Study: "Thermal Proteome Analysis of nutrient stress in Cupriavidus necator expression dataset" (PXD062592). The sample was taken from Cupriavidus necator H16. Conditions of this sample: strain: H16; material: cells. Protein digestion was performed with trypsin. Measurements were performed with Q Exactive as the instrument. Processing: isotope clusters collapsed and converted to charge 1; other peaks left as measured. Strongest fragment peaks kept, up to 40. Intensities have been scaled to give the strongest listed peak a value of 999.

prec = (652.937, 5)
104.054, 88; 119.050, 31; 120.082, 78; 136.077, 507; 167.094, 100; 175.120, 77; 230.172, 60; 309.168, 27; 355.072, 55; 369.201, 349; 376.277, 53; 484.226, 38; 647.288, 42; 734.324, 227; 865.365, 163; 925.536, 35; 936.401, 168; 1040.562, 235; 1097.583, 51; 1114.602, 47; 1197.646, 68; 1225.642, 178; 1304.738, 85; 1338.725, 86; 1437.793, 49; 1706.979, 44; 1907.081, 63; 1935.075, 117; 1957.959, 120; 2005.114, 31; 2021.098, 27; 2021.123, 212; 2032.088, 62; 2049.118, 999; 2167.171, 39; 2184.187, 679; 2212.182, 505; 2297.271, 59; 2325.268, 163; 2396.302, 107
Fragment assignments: 175.12 (y1 +R) | 369.20 (y2 +H(+57.02)) | 484.23 (y3 +D) | 647.29 (y4 +Y) | 734.32 (y5 +S) | 865.37 (y6 +M) | 936.40 (y7 +A) | 925.54 (b6) | 1040.56 (b7 +D) | 1097.58 (b8 +G) | 1225.64 (b9 +Q) | 1338.73 (b10 +I) | 1437.79 (b11 +V) | 1706.98 (b13 +IR) | 1935.08 (b15 +PM) | 2049.12 (b16 +N) | 2212.18 (b17 +Y) | 2325.27 (b18 +L) | 2396.30 (b19 +A) | 2032.09 (b16-NH3) | 1197.65 (a9) | 1907.08 (a15) | 2021.12 (a16) | 2184.19 (a17) | 2297.27 (a18) | 104.05 (M immonium) | 136.08 (Y immonium) | 230.17 (cleaved tag)
Candidate: (+229.16)-DRPVVEDGQIVIRPMNYLAMSYDH(+57.02)R (very likely, 90%)
Mods: a TMT 6/10/11-plex tag on the N-terminus and carbamidomethylation on H24 | Elemental formula: C139[13C]4H227N40[15N]O42S2 | Calculated monoisotopic mass: 3259.6433 Da | Matched intensity: 89% | Cleavages seen: 17 of 24 | Protein: Dihydrolipoyllysine-residue succinyltransferase component of 2-oxoglutarate dehydrogenase complex (sucB, P52993) | Protein positions: 364-388 | Residues the ladder does not order: D1-E6, I12-R13, P14-M15